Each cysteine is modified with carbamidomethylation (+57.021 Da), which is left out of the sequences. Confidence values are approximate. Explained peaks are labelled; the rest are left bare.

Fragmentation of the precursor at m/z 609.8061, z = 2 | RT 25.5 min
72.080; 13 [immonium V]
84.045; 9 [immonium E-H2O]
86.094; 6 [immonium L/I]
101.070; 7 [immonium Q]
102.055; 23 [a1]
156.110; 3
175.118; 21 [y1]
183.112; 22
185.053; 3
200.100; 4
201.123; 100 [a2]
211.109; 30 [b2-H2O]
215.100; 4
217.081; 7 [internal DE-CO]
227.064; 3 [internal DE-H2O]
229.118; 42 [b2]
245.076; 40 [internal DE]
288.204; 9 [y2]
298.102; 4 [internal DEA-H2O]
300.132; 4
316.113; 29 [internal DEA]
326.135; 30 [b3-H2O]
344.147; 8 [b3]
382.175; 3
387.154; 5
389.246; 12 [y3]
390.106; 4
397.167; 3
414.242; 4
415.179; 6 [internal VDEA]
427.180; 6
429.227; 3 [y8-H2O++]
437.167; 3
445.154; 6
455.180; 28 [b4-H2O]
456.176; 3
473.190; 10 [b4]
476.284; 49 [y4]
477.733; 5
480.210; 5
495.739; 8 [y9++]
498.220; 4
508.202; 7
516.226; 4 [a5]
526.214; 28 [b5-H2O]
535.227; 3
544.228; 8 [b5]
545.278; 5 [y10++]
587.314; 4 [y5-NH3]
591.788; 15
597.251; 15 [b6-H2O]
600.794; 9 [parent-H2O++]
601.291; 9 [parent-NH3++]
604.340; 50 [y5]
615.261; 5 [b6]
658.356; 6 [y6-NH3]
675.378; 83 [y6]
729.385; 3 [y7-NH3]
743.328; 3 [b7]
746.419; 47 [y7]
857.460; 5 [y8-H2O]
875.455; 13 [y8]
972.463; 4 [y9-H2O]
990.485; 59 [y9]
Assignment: EVDEAAQSTLR (very strong)
Calculated monoisotopic mass: 1217.5888 Da | Mass error: +7.3 ppm | Explained intensity: 88% | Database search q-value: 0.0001 | Protein: Poly(3-hydroxyalkanoate) polymerase subunit PhaE (phaE, I3R9Z3) | Species: Haloferax mediterranei | Residues whose order the peaks leave open: none

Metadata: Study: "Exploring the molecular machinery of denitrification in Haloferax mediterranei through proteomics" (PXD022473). The material is from Haloferax mediterranei ATCC 33500. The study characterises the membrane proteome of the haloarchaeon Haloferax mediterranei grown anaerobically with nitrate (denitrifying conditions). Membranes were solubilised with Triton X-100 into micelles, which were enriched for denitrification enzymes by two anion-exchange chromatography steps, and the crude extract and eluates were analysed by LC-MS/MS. Experimental condition: strain: R-4 (ATCC 33500); material: membrane fraction (detergent micelles); genotype: wild type; treatment: anaerobic with 50 mM nitrate (denitrifying); time: 6 days anaerobic incubation; medium: 20% salt water with 0.5% yeast extract; extract: Triton X-100 solubilised membrane proteins; method: reversed-phase peptide LC, positive ESI QTOF, Auto MS/MS. The proteins had been digested by trypsin. Spectra were acquired by CID fragmentation.